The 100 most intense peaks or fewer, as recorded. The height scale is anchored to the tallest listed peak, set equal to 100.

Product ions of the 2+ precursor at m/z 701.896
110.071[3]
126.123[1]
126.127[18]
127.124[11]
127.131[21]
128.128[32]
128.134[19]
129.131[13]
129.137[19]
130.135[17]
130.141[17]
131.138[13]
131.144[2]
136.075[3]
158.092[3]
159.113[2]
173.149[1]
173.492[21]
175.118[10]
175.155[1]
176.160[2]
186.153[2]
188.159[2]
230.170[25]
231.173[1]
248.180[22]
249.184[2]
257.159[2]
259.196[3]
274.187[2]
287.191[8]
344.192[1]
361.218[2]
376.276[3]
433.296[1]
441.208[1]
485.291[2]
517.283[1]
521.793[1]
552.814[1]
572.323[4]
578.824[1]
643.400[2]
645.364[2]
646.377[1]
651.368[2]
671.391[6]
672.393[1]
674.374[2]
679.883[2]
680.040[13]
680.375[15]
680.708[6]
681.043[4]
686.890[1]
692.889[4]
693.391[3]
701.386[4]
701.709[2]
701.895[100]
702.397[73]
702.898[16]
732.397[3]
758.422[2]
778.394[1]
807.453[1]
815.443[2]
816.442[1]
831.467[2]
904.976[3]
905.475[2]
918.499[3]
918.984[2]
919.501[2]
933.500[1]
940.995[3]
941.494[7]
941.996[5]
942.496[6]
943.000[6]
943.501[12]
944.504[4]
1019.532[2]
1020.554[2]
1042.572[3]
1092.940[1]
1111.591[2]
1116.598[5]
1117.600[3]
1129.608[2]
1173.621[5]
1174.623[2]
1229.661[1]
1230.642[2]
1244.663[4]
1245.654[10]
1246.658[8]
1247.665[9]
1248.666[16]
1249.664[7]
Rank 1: (+229.16)-GPTSVSGQVSVR, probability 99%
Calculated mass: 1401.7779 Da
Intensity explained: 68%
Bonds covered: 10 of 11
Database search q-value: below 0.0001
Stretches of unproven order: P2-T3
Peak labels: 175.118 (y1), 274.187 (y2), 361.218 (y3), 645.364 (y6), 732.397 (y7), 831.467 (y8), 918.499 (y9), 1116.598 (y11), 287.191 (b1), 485.291 (b3), 572.323 (b4), 671.391 (b5), 758.422 (b6), 815.443 (b7), 943.501 (b8), 1042.572 (b9), 1129.608 (b10), 158.092 (y1-NH3), 257.159 (y2-NH3), 344.192 (y3-NH3), 1111.591 (b10-H2O), 259.196 (a1), 643.400 (a5), 692.889 (precursor-H2O(2+)), 701.895 (precursor(2+)), 230.170 (whole tag), 126.123 (tag reporter), 126.127 (tag reporter), 127.124 (tag reporter), 127.131 (tag reporter), 128.128 (tag reporter), 128.134 (tag reporter), 129.131 (tag reporter), 129.137 (tag reporter), 130.135 (tag reporter), 130.141 (tag reporter), 131.138 (tag reporter), 131.144 (tag reporter), 231.173 (whole tag M+1), 672.393 (b5 M+1), 693.391 (precursor-H2O(2+) M+1), 702.397 (precursor(2+) M+1), 702.898 (precursor(2+) M+2), 816.442 (b7 M+1), 919.501 (y9 M+1), 944.504 (b8 M+1), 1117.600 (y11 M+1)

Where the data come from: The origin of the sample is Sus scrofa domesticus. Recorded for this sample: strain: Large White; material: myocardial tissue. Proteins were proteolysed with trypsin. The measurements used Orbitrap Fusion as the mass spectrometer and HCD for fragmentation.